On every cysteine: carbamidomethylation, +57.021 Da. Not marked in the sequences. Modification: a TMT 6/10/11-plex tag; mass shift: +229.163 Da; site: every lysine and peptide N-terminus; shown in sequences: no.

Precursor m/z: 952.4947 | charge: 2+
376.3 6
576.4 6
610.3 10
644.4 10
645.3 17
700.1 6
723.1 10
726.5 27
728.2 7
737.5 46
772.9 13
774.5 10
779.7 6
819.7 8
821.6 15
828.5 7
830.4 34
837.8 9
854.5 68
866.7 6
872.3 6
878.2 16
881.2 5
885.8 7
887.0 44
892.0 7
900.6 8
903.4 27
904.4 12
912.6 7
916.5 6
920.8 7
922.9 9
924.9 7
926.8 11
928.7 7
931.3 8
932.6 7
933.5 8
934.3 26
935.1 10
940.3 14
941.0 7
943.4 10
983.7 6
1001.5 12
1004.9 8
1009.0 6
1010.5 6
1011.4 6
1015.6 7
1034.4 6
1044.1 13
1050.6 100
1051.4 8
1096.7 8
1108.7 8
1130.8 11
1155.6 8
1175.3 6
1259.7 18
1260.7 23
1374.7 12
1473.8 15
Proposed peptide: NTSIEEM(+15.99)PLNVADLI, probability 0.99
Formula: C79[13C]4H139N18[15N]O29S; Calculated monoisotopic mass: 1902.9811 Da; Intensity explained: 39%; Bonds covered: 7 of 14; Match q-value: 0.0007; Residues the ladder does not order: N1-I4, P8-L9, A12-I15
Peaks accounted for:
644.4	y6
645.3	b4
774.5	b5
854.5	y8
903.4	b6
904.4	b6 M+1
943.4	parent-H2O^2
983.7	y9-H2O
1001.5	y9
1050.6	b7
1051.4	b7 M+1
1259.7	y11
1260.7	b9
1374.7	b10
1473.8	b11

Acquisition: Sampled organism(s): Rattus norvegicus. Conditions of this sample: strain: Han Wistar (RjHan:WI); time: 12 weeks on diet; diet: CDAA and CSAA animals mixed in one TMT plex. Proteolysis was carried out with trypsin. Mass spectrometer Orbitrap Fusion Lumos, fragmentation CID. Low-resolution MS/MS; allow 0.5 m/z on fragment masses.